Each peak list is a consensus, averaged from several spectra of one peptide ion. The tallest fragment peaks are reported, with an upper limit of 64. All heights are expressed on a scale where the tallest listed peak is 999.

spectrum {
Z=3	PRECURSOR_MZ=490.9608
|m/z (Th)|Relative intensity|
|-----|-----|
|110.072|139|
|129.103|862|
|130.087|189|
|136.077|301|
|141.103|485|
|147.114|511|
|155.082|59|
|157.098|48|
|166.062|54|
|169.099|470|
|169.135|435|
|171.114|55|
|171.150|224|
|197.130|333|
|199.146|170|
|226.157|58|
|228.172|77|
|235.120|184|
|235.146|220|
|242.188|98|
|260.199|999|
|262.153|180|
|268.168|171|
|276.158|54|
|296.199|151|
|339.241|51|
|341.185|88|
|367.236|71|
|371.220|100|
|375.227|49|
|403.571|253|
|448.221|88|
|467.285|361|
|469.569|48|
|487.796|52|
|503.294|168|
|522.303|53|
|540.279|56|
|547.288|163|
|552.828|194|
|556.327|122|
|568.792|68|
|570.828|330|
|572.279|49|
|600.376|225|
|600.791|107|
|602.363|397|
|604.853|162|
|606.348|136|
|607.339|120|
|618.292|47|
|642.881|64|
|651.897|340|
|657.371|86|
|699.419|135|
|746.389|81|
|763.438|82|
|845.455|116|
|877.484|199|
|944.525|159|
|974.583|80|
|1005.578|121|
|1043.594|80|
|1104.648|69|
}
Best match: APVVVKNYPKDIK
ID confidence: 0.99
Molecular formula: C69H115N17O18
Calculated monoisotopic mass: 1469.8606 Da
Share of listed intensity explained: 69%
From protein: Asparagine--tRNA ligase (asnS, P0A8M0)
Protein's organism: Escherichia coli
Interpreted peaks:
129.103  y1-18
130.087  y1-17
136.077  imm Y
141.103  a2
147.114  y1
169.099  b2
169.135  internal PV-28
171.150  internal VV-28
197.130  internal PV
199.146  internal VV
226.157  internal PK
228.172  internal VK
242.188  y2-18
260.199  y2
268.168  b3
296.199  internal PVV
339.241  a4
341.185  internal PKD
367.236  b4
375.227  y3
467.285  y12^3
503.294  y8^2
552.828  y9^2
600.376  y5
602.363  y10^2
606.348  b11^2
651.897  y11^2
763.438  y6
877.484  y7
1005.578  y8
1104.648  y9

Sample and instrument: The sample under study is from Escherichia coli. Fragmentation technique: HCD.